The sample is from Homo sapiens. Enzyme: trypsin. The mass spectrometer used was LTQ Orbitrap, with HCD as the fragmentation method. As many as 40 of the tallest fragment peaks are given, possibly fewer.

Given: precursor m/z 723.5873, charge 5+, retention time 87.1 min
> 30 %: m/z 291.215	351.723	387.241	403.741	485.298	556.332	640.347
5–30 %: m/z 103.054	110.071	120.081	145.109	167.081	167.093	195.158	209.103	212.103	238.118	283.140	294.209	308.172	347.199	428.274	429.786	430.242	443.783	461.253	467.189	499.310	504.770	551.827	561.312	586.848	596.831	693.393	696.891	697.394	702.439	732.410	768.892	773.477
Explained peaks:
| m/z | ion |
|---|---|
| 291.215 | y(1)+ +K(+144.10) |
| 485.298 | y(2)+ +H(+57.02) |
| 556.332 | y(3)+ +A |
| 693.393 | y(4)+ +H |
| 347.199 | y(4)++ |
| 403.741 | y(5)++ +L |
| 461.253 | y(6)++ +D |
| 504.770 | y(7)++ +S |
| 561.312 | y(8)++ +L |
| 596.831 | y(9)++ +A |
| 640.347 | y(10)++ +S |
| 696.891 | y(11)++ +L |
| 732.410 | y(12)++ +A |
| 294.209 | b(3)++ +(+144.10)-K(+144.10)VA |
| 702.439 | b(4)+ +D |
| 351.723 | b(4)++ |
| 773.477 | b(5)+ +A |
| 387.241 | b(5)++ |
| 443.783 | b(6)++ +L |
| 586.848 | b(9)++ +TNA |
| 209.103 | internal-AH |
| 212.103 | internal-PN |
| 283.140 | internal-PNA |
| 308.172 | internal-VAH |
| 467.189 | internal-HVDD |
| 110.071 | imm(H) |
| 145.109 | cleaved tag |
| 697.394 | y(11)++ M+1 |
Call: (+144.10)-K(+144.10)VADALTNAVAHVDDMPNALSALSDLHAH(+57.02)K(+144.10)
Match probability: 50%
Other contenders: (+144.10)-K(+144.10)VADALTNAVAHVDDMPNALSALSDLH(+57.02)AHK(+144.10) (confidence 20%); something else (confidence 30%)